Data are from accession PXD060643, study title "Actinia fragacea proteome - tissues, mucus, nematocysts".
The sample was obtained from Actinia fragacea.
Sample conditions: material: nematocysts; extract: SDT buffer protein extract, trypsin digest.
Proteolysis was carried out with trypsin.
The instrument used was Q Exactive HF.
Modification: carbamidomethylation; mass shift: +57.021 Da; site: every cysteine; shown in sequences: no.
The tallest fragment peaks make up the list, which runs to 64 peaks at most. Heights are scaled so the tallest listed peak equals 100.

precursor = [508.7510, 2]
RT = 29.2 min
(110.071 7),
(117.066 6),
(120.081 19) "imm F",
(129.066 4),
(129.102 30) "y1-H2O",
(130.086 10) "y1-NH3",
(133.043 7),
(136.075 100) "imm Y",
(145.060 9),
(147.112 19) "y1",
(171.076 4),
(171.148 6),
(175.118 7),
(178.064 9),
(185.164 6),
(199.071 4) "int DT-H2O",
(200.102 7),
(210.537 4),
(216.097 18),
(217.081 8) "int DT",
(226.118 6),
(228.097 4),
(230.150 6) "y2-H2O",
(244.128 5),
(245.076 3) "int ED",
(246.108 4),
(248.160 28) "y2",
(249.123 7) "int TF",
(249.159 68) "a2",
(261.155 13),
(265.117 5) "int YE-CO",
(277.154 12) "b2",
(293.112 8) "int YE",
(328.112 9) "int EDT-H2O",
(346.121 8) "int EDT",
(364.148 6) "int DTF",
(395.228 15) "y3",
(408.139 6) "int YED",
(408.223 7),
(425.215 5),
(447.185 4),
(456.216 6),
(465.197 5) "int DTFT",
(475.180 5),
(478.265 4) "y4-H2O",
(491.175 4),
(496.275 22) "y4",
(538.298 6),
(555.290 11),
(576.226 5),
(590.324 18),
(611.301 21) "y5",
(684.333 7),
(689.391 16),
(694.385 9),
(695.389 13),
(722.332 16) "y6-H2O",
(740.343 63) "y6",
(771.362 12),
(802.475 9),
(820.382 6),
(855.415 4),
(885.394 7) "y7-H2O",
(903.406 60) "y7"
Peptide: IYEDTFTK (confidence 0.99)
Mods: none; Calculated monoisotopic mass: 1015.4862 Da; Error: +1.2 ppm; Intensity explained: 68%; Bonds covered: 7 of 7; Order not shown by the fragments: none
Further peaks fit a co-eluting peptide: SGTSEFFNK (2+, m/z 508.74): b2 at 145.06, b3 at 246.11, y2 at 261.16, y3 at 408.22, y4 at 555.29, y5 at 684.33, y6 at 771.36